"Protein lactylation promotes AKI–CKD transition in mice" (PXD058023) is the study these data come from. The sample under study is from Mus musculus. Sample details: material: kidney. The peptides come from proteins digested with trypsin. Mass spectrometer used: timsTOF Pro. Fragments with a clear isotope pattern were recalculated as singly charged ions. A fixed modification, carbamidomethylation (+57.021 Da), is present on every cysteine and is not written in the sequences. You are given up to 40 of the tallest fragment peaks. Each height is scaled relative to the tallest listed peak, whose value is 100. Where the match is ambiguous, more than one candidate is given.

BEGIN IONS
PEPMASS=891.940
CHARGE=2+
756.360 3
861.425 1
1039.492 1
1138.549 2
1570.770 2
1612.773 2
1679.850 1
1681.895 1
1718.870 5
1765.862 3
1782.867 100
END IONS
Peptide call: GIHDSFVTK(hib)FAEAM(ox)K (very low, 20%); GIHDSFVTKFAEAM(ox)K(hib) (very low, 15%); something unlisted (moderate, 65%)
These differ only in where the modification sits.
Ions assigned (top candidate): 756.360 is b7, 1612.773 is y13, 1782.867 is precursor